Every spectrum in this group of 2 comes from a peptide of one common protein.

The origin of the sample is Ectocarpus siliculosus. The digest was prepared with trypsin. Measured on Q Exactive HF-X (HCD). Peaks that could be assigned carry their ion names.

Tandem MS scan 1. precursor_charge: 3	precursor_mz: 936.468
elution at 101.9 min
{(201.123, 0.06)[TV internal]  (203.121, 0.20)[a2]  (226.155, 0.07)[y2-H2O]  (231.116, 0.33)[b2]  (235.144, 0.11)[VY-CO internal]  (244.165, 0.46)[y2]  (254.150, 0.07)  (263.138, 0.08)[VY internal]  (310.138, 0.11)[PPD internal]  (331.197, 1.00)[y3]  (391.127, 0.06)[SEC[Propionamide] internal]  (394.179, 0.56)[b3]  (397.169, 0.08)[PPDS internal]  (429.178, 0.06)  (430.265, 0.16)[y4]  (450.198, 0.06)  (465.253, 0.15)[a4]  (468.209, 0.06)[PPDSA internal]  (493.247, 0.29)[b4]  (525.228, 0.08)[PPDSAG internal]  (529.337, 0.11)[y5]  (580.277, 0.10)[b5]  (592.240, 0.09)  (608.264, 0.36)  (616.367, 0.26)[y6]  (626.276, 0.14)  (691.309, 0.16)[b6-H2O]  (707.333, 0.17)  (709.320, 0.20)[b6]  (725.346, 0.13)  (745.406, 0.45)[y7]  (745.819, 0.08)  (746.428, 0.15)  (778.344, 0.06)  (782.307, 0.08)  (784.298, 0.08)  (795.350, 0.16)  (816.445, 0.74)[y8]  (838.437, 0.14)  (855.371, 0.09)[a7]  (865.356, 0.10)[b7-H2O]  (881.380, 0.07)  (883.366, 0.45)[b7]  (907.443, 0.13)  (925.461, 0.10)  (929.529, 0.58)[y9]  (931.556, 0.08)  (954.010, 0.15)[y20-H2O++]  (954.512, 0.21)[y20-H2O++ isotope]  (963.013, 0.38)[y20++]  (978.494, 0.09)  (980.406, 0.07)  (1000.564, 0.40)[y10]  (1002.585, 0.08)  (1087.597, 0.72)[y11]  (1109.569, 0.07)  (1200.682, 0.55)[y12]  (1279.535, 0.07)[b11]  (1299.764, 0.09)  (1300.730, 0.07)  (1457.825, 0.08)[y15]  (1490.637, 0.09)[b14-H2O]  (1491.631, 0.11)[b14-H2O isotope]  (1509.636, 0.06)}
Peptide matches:
#1 MVYVSEC[Propionamide]PPDSAGTVLSALAESVVSPK: strong

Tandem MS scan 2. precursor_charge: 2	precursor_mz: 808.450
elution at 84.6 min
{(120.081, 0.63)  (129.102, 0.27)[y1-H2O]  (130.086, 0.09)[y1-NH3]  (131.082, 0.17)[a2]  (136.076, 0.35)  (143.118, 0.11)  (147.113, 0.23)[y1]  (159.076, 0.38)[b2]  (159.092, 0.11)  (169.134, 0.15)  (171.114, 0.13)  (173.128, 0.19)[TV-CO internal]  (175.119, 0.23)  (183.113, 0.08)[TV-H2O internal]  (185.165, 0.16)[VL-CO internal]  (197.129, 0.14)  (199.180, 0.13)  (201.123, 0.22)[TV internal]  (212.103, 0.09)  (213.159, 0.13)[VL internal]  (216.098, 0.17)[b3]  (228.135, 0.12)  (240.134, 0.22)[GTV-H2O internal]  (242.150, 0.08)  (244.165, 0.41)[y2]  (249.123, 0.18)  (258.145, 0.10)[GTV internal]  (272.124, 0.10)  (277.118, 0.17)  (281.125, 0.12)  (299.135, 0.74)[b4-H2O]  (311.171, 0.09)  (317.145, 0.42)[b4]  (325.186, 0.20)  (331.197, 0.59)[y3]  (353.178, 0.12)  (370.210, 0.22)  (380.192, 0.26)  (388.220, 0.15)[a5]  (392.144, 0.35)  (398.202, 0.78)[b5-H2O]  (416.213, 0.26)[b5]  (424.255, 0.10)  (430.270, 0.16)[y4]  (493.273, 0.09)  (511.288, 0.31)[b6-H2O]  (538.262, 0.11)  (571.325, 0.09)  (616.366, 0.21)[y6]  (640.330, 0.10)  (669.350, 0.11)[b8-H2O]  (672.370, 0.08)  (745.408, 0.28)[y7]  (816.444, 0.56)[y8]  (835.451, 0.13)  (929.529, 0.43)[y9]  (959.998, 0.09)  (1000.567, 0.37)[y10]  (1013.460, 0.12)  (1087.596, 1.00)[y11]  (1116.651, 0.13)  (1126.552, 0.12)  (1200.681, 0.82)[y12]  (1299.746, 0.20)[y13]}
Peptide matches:
#1 SAGTVLSALAESVVSPK: very strong

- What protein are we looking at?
  Mitochondrial Processing Peptidase alpha subunit (MPP, D8LCU2).

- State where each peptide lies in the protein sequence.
  MVYVSECPPDSAGTVLSALAESVVSPK (136-162), SAGTVLSALAESVVSPK (146-162).

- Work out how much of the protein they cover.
  Of 451 residues, they cover 27 (6%).